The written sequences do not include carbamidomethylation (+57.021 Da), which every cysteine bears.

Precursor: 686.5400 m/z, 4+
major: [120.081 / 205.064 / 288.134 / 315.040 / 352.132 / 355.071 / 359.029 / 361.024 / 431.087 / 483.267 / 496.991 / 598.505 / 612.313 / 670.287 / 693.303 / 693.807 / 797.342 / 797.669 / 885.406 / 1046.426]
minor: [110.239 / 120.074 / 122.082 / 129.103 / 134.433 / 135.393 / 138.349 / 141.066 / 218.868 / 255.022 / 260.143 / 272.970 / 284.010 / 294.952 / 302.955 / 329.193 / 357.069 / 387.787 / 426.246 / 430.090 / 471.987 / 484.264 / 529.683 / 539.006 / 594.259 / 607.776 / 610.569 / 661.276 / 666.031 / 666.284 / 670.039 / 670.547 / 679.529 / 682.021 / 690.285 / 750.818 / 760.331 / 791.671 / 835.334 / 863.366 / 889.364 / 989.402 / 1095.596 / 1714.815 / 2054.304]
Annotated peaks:
* 329.193 = y3
* 426.246 = y4
* 483.267 = y5
* 612.313 = y6
* 885.406 = y9
* 693.303 = y14++
* 750.818 = y15++
* 205.064 = b2
* 352.132 = b3
* 989.402 = y20-NH3++
* 1046.426 = y21-H2O++
* 141.066 = b2-CH4SO
* 288.134 = b3-CH4SO
* 835.334 = b16-NH3++
* 120.081 = immonium F
* 693.807 = y14++ iso1
What it could be:
1. M(ox)GFPGKDGQDGHDGDRGDSGEEGPPGR	90%
Modifications: oxidation on M1 | Formula: C109H163N37O45S | Theoretical neutral mass: 2742.1324 Da | Protein: Complement C1q tumor necrosis factor-related protein 2 (C1QTNF2, Q9BXJ5) | Species: Homo sapiens | Measured neutral mass: 2742.131 Da | Stretches of unproven order: M1-G2, P4-H12, G14-D18, S19-E21, P25-R27

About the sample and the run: Organism of origin: Homo sapiens. Digestion was done with trypsin. Fragmentation: HCD.